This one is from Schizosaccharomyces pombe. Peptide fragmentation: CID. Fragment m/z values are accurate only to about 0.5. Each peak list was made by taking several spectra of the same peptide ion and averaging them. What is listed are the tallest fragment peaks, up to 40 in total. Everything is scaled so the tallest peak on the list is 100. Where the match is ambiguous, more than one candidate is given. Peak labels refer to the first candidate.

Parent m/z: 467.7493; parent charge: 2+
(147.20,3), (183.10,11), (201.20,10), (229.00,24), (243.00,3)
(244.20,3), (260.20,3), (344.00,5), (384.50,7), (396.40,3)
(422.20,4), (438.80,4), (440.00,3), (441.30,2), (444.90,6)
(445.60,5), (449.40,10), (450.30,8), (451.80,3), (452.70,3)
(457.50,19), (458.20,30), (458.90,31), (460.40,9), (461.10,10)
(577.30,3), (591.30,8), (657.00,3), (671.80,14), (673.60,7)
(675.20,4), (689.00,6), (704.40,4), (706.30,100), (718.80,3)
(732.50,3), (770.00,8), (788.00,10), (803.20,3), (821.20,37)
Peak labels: {"y2": 260.20, "y4": 460.40, "y5": 591.30, "y6": 706.30, "y7": 821.20, "b2": 229.00, "b3": 344.00, "b6": 675.20, "y2-NH3": 243.00, "y7-H2O": 803.20, "precursor-H2O++": 458.90}
Leading candidate: LDDMSLIK
Match probability: 0.99
Elemental formula: C40H71N9O14S
Calculated mass: 933.4841 Da
Backbone bonds with an ion: 5 of 7
Species: Schizosaccharomyces pombe
Order not fixed by the main ion series: S5-L6, I7-K8